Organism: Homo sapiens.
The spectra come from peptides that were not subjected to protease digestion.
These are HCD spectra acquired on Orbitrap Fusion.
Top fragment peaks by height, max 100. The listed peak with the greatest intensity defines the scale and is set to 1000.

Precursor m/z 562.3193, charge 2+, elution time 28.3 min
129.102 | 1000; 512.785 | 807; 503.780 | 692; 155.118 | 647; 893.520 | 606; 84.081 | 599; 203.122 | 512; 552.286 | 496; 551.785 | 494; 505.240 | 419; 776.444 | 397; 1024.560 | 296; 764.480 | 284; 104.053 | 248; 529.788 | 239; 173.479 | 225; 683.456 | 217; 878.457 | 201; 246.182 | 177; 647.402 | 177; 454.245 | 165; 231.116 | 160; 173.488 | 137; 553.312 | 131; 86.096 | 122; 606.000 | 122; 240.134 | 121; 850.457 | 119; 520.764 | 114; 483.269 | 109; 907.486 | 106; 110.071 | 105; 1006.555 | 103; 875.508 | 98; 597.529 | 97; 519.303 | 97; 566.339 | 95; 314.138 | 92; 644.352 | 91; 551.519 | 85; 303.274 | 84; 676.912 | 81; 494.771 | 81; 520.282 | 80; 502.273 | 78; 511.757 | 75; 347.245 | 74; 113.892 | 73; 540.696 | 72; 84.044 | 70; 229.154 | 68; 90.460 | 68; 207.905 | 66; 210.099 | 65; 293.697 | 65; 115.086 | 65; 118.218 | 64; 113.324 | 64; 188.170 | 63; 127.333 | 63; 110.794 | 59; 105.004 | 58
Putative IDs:
- VMEKRSFKV (confidence 99%)
Share of listed intensity explained: 43%; Backbone bonds with an ion: 6 of 8; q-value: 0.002; From protein: Abasic site processing protein HMCES (HMCES, Q96FZ2); Location: 102-110; Protein's organism: Homo sapiens; Neutral mass: 1122.624 Da; Order not shown by the fragments: K4-R5, S6-F7
Interpreted peaks:
246.182 → y2
764.480 → y6
893.520 → y7
1024.560 → y8
512.785 → y8(2+)
231.116 → b2
644.352 → b5
878.457 → b7
1006.555 → b8
503.780 → b8(2+)
229.154 → y2-NH3
875.508 → y7-H2O
494.771 → b8-H2O(2+)
203.122 → a2
850.457 → a7
553.312 → precursor-H2O(2+)
519.303 → int KRSF
84.044 → imm E-H2O
84.081 → imm K-NH3
104.053 → imm M